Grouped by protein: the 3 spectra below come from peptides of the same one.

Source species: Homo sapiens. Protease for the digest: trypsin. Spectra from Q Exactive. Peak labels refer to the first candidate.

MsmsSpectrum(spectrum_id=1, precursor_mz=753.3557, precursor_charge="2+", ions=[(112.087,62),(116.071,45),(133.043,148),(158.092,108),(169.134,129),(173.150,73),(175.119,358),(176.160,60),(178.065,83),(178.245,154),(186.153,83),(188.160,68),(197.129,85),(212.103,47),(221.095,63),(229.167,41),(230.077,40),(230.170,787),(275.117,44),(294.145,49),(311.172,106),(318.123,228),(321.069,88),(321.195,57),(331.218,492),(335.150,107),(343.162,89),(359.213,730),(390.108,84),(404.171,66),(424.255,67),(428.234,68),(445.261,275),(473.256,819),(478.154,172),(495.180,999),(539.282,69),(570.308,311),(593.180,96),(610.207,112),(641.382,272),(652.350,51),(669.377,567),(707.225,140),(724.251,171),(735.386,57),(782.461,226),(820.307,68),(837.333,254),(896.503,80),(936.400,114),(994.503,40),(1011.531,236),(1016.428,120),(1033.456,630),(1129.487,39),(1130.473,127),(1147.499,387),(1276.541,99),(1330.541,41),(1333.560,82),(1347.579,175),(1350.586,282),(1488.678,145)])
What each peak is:
ion	m/z
imm. R-NH3	112.087
imm. C(cam)	133.043
y1-NH3	158.092
internal PV-CO	169.134
y1	175.119
internal PV	197.129
internal NP	212.103
internal ND	230.077
intact tag	230.170
internal NPV	311.172
y2-NH3	318.123
internal C[+57.0215]C[+57.0215]	321.069
a1	331.218
y2	335.150
internal IND	343.162
b1	359.213
internal NDC[+57.0215]	390.108
internal NPVI	424.255
a2	445.261
b2	473.256
y3-NH3	478.154
y3	495.180
internal PVIND	539.282
b3	570.308
y4-NH3	593.180
y4	610.207
a4	641.382
b4-NH3	652.350
b4	669.377
y5-NH3	707.225
y5	724.251
b5	782.461
y6-NH3	820.307
y6	837.333
b6	896.503
y7	936.400
b7-NH3	994.503
b7	1011.531
y8-NH3	1016.428
y8	1033.456
y9-H2O	1129.487
y9-NH3	1130.473
y9	1147.499
Hits: {"[+229.1629]-ENPVINDC[+57.0215]C[+57.0215]R": "99%"}

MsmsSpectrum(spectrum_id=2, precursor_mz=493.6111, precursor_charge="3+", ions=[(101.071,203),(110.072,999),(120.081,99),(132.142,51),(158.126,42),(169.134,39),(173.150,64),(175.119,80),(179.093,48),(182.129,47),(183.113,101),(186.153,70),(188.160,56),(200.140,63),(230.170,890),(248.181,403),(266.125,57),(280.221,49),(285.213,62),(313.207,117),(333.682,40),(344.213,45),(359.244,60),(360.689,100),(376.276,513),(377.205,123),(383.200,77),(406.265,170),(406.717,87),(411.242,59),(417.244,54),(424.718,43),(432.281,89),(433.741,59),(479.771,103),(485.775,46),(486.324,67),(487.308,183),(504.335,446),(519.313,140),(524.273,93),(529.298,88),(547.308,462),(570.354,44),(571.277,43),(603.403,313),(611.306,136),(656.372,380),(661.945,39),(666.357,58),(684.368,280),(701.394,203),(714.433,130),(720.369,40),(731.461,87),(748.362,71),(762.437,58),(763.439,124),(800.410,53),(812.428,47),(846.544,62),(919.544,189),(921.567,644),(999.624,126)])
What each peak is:
ion	m/z
imm. Q	101.071
imm. H	110.072
imm. F	120.081
intact tag	230.170
y1	376.276
b1	377.205
y2-H2O	486.324
y2-NH3	487.308
y2	504.335
b2	524.273
b3-CH4SO	547.308
y3	603.403
b3	611.306
b4-CH4SO	684.368
y4-NH3	714.433
a4	720.369
y4	731.461
b4	748.362
b5-CH4SO	812.428
Hits: {"[+229.1629]-M[+15.9949]FSHQVQK[+229.1629]": "99%"}

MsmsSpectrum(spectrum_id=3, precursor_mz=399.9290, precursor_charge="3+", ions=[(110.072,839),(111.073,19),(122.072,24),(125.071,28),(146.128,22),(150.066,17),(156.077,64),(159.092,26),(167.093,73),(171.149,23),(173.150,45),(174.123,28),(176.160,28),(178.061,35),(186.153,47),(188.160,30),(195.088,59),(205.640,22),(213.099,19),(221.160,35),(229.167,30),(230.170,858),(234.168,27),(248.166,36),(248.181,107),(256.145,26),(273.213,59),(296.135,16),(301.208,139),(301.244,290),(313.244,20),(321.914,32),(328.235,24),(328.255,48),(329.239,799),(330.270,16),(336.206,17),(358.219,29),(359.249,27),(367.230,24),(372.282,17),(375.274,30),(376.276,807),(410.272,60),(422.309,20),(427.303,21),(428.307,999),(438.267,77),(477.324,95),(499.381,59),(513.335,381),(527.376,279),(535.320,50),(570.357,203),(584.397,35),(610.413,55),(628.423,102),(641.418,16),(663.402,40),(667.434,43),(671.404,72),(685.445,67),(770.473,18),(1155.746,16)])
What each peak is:
ion	m/z
imm. H	110.072
imm. H iso1	111.073
internal GH-CO	167.093
internal GH	195.088
intact tag	230.170
internal TGH	296.135
a1	301.244
b1	329.239
y4++	336.206
y1-NH3	359.249
y1	376.276
b2	428.307
a3	499.381
y2	513.335
b3	527.376
y3	570.357
b4-H2O	610.413
b4	628.423
b5-H2O	667.434
y4	671.404
b5	685.445
y5	770.473
Hits: {"[+229.1629]-VVVTGHK[+229.1629]": "99%"}

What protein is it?
TRPM8 channel-associated factor 1 (TCAF1, Q9Y4C2).

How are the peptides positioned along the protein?
VVVTGHK (268-274), ENPVINDCCR (480-489), MFSHQVQK (872-879).

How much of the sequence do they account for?
3% of the sequence (25 out of 921 residues).